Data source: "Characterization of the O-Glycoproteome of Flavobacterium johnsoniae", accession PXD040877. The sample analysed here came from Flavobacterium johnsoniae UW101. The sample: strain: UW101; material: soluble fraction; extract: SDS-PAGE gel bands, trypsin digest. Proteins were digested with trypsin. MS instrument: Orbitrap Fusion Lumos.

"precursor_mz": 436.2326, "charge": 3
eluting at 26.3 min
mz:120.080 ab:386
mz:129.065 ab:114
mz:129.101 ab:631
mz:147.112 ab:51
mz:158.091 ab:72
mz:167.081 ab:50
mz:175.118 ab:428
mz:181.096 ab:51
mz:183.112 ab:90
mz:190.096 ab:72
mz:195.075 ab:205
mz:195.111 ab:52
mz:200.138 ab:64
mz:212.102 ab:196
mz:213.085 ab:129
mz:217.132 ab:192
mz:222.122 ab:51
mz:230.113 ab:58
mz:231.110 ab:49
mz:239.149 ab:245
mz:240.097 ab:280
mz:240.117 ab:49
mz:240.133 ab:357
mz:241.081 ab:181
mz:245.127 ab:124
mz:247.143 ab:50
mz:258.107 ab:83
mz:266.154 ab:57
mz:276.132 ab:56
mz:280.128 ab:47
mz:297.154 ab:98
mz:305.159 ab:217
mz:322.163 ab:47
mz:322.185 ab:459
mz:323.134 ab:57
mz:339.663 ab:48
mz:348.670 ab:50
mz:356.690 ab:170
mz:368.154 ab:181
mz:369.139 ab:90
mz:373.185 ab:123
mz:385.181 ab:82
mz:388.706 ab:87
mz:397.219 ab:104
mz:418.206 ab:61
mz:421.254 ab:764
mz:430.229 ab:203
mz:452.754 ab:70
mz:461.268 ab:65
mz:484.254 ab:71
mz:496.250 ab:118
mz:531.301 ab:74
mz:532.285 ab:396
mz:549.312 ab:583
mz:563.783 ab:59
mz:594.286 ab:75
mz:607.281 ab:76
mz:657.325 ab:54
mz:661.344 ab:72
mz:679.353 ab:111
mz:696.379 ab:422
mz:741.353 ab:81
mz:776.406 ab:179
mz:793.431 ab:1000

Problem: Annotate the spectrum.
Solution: {"immonium F": 120.080, "y1-NH3": 158.091, "y1": 175.118, "PF-CO internal": 217.132, "a2": 230.113, "b2-H2O": 240.097, "b2-NH3": 241.081, "PF internal": 245.127, "VF internal": 247.143, "b2": 258.107, "FQ internal": 276.132, "b5-H2O(2+)": 297.154, "y2-NH3": 305.159, "y2": 322.185, "b3-H2O": 368.154, "b3-NH3": 369.139, "PFQ internal": 373.185, "y6-NH3(2+)": 388.706, "y6(2+)": 397.219, "y3": 421.254, "parent-H2O(3+)": 430.229, "y7-NH3(2+)": 452.754, "y7(2+)": 461.268, "b8-H2O(2+)": 484.254, "b4-H2O": 496.250, "y4-H2O": 531.301, "y4-NH3": 532.285, "y4": 549.312, "b5-NH3": 594.286, "y5-NH3": 679.353, "y5": 696.379, "b6-NH3": 741.353, "y6-NH3": 776.406, "y6": 793.431}

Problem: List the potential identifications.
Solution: QEQKPFQVFR
How sure: very strong, 99%